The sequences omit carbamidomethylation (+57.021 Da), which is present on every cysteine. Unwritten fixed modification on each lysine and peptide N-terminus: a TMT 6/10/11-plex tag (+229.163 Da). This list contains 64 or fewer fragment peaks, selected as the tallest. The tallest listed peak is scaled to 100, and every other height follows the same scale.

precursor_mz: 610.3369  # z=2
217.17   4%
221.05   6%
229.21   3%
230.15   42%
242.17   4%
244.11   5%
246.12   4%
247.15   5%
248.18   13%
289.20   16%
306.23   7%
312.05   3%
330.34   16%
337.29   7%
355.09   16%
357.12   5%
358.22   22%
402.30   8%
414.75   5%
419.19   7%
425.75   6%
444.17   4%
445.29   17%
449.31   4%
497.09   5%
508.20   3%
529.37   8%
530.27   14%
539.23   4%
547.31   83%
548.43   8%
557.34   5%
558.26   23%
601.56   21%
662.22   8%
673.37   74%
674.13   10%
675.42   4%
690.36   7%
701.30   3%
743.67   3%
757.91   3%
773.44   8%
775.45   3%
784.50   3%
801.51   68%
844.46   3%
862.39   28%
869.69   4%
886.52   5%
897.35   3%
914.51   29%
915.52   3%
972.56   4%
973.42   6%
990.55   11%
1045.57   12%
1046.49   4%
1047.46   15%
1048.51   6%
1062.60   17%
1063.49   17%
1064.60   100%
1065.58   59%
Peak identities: 306.23: y2 +MR | 419.19: y3 +L | 547.31: y4 +Q | 662.22: y5 +D | 775.45: y6 +L | 862.39: y7 +S | 358.22: b1 +Q | 445.29: b2 +S | 558.26: b3 +L | 673.37: b4 +D | 801.51: b5 +Q | 914.51: b6 +L | 1045.57: b7 +M | 289.20: y2-17 | 402.30: y3-17 | 844.46: y7-18 | 330.34: a1 | 773.44: a5 | 886.52: a6 | 530.27: a3 or y4-17 | 601.56: parent-18^2 | 548.43: y4+i | 915.52: b6+i | 1046.49: b7+i
Call: QSLDQLMR
Confidence: very high
Mods: only the fixed ones; Chemical formula: C48[13C]4H91N14[15N]O16S; Calculated mass: 1218.6593 Da; Share of listed intensity explained: 53%; Protein match: Unconventional myosin-VIIb (Myo7b, Q99MZ6); Location: 635-642; Residues the ladder does not order: none

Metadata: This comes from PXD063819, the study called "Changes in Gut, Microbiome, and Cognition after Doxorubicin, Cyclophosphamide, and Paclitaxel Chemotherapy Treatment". Organism(s): Mus musculus. Digest: trypsin. The instrument used was Orbitrap Eclipse. Fragment masses are of low resolution, good to about 0.5 m/z.